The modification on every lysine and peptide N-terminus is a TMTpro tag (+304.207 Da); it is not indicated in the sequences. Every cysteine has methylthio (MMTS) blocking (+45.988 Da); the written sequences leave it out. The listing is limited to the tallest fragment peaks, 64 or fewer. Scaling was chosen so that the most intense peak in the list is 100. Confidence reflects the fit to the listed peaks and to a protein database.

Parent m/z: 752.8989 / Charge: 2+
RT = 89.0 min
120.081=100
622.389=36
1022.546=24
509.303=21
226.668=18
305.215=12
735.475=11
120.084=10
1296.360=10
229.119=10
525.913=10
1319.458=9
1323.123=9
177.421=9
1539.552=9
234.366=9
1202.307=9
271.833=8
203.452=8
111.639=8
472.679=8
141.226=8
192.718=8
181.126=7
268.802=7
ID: GFLLDGDFFVA 65%
Observed mass: 1503.783 Da
Marked peaks:
ion	m/z
b2	509.303
b3	622.389
b4	735.475
b7	1022.546
internal LD	229.119
imm F	120.081
whole tag	305.215

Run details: Sample from Homo sapiens. Sample conditions: strain: LNCaP; material: nuclear lysate. Digestion enzyme: trypsin. Fragmentation: HCD; instrument: Orbitrap Exploris 480.